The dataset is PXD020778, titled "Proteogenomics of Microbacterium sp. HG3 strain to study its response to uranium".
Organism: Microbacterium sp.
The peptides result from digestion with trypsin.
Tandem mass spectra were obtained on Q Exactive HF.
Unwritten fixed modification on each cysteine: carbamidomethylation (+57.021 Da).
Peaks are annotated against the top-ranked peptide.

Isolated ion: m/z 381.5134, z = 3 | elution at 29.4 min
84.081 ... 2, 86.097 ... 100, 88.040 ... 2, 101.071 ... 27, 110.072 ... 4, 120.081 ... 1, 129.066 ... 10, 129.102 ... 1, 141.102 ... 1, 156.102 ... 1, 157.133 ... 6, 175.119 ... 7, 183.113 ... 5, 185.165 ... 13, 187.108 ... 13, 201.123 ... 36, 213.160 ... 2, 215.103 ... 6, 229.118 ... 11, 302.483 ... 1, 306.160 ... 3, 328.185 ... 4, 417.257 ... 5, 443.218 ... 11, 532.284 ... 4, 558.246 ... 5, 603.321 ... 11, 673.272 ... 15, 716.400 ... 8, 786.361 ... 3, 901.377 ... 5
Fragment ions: imm. L/I = 86.097, internal-ID-CO = 201.123, a2 = 101.071, y5 = 673.272, y3 = 443.218, internal-ID = 229.118, b2 = 129.066, y1 = 175.119, y4 = 558.246, y7 = 901.377, imm. H = 110.072, y2 = 306.160, y6 = 786.361, imm. D = 88.040
Call: GAIDIDDHMR [99%]
Theoretical neutral mass: 1141.5186 Da; Error: -0.2 ppm; Bonds covered: 8 of 9; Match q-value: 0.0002; Neutral mass: 1141.518 Da; Order not fixed by the main ion series: G1-A2
Probable co-eluting peptide: VLDVLADKNR, 3+, precursor 381.56. Ions: b2 = 213.160, b3 = 328.185, y3 = 417.257, y4 = 532.284, y5 = 603.321, y6 = 716.400